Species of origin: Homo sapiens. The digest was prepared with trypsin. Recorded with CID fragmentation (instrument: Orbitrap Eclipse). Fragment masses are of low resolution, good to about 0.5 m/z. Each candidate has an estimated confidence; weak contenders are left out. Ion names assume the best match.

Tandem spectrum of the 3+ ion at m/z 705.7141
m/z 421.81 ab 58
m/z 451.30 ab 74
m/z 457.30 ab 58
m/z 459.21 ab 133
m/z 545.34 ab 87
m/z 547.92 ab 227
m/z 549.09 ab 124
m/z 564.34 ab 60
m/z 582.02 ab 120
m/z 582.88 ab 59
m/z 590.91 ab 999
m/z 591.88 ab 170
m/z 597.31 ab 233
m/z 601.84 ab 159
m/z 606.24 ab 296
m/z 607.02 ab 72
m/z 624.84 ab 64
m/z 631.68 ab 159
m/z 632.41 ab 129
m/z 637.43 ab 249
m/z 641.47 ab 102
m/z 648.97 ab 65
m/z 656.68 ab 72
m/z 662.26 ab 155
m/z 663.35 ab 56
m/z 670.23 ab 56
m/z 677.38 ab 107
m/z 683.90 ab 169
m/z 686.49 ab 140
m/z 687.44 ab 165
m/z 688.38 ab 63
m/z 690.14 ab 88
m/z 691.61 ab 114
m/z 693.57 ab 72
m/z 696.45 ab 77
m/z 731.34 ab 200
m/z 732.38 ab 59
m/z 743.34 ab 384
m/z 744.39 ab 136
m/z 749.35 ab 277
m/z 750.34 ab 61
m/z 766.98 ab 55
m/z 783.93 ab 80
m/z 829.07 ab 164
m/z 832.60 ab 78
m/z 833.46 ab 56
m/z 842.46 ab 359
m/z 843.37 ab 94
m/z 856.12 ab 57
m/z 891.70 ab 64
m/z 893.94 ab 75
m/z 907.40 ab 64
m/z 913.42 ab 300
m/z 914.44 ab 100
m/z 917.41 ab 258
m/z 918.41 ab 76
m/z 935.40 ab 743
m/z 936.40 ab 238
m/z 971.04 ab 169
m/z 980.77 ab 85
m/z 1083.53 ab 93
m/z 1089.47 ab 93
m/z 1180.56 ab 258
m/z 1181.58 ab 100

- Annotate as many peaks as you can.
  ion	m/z
y7++	421.81
y8++	457.30
y3	459.21
y11++	590.91
b8++	601.84
b9++	637.43
b3	662.26
b3 iso1	663.35
y12++	683.90
b4-H2O	731.34
b4-H2O iso1	732.38
y6	743.34
y6 iso1	744.39
b4	749.35
b4 iso1	750.34
y14++	783.93
b13++	829.07
y7	842.46
y7 iso1	843.37
a5	907.40
y8	913.42
y8 iso1	914.44
b5-H2O	917.41
b5-H2O iso1	918.41
b5	935.40
b5 iso1	936.40
b15++	971.04
y10	1083.53
b7	1089.47
y11	1180.56
y11 iso1	1181.58

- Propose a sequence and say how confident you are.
  (tmtpro)-EDLSWPGLAVGNLFHR (very strong)

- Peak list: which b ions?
  b3, b4, b5, b7, b8, b9, b13 and b15.

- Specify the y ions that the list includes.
  y3, y6, y7, y8, y10, y11, y12 and y14.